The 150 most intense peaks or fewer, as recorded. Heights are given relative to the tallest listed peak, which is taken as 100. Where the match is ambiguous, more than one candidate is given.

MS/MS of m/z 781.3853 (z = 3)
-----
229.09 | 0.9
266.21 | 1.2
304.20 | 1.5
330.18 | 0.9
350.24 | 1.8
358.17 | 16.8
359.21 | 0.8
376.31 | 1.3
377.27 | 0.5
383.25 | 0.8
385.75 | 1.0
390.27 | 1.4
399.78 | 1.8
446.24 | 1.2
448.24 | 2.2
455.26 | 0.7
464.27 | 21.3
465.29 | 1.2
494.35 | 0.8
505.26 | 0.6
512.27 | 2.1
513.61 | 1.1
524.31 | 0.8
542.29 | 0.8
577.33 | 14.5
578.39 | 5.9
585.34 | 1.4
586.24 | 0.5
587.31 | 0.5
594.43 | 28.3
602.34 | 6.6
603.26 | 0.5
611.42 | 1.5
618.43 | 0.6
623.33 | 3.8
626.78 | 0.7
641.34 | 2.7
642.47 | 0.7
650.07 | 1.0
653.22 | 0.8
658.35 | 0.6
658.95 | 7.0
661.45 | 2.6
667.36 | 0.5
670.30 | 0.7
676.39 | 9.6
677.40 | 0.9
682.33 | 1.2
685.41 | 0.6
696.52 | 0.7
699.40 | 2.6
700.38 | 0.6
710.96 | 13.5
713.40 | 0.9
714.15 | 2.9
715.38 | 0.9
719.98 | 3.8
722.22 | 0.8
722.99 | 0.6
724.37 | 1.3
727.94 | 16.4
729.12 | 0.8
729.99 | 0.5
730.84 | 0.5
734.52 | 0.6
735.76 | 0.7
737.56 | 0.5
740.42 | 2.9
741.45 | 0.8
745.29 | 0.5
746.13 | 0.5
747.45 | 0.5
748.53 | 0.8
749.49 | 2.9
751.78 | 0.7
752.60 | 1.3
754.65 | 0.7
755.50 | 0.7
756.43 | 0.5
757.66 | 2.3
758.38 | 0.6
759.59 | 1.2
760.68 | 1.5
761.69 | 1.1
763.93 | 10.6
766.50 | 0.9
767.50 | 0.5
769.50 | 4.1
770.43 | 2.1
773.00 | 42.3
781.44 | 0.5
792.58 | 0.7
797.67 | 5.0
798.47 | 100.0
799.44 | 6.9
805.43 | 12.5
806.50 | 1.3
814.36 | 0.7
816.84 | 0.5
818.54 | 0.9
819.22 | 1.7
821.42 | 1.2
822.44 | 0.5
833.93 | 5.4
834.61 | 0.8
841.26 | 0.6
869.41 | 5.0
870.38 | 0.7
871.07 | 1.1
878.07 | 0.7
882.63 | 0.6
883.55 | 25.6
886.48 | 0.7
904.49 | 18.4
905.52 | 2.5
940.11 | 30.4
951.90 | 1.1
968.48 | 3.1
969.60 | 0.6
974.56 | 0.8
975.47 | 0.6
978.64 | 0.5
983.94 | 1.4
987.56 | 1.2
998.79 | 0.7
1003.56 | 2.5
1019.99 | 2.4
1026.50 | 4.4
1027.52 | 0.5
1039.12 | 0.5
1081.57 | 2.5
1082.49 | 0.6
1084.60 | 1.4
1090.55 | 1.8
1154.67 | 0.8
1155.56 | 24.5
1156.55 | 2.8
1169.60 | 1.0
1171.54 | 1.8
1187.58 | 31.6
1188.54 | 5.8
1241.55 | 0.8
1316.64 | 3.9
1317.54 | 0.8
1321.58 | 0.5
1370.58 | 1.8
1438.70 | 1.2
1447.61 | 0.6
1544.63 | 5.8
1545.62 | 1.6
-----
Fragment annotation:
448.24,b6²⁺
464.27,y3
465.29,y3 isotope
577.33,y4
578.39,y4 isotope
594.43,y10²⁺
602.34,b3
603.26,b3 isotope
658.95,y11²⁺
661.45,b10-H2O²⁺
676.39,y5
677.40,y5 isotope
699.40,b4
700.38,b4 isotope
710.96,b11-H2O²⁺
719.98,b11²⁺
763.93,y13-H2O²⁺
769.50,b12²⁺
773.00,y13²⁺
798.47,b5
799.44,b5 isotope
805.43,y6
806.50,y6 isotope
833.93,b13²⁺
883.55,b14²⁺
904.49,y7
905.52,y7 isotope
940.11,b15²⁺
1003.56,y8
1019.99,b16²⁺
1026.50,b7
1027.52,b7 isotope
1155.56,b8
1156.55,b8 isotope
1187.58,y10
1188.54,y10 isotope
1316.64,y11
1317.54,y11 isotope
Best hit: [TMT6plex]-C[Carbamidomethyl]PDPVPMEPSVVEVIC[Carbamidomethyl]ER
How sure: 99%
Modifications: a TMT 6/10/11-plex tag on the N-terminus, carbamidomethylation on C1 and carbamidomethylation on C16; Molecular formula: C97[13C]4H165N24[15N]O32S3; Calculated mass: 2341.1319 Da; From protein: Vacuolar protein sorting-associated protein 51 homolog (VPS51, Q9UID3); Position in protein: 764-781; Organism: Homo sapiens; Neutral mass: 2341.134 Da

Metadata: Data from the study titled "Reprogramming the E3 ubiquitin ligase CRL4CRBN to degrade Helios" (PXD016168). In terms of species, the sample is from Homo sapiens. Sample details: run type: fraction series; strain: Jurkat; material: cells; health: T-cell acute lymphoblastic leukemia cell line; time: 4 hours; tmt channels: vehicle (DMSO) x3, ALV1 1 µM, ALV2 1 µM; fraction: 3. The protease used was trypsin. MS2 spectra: CID, acquired on Orbitrap Fusion Lumos. MS2 resolution: low (0.5 m/z tolerance).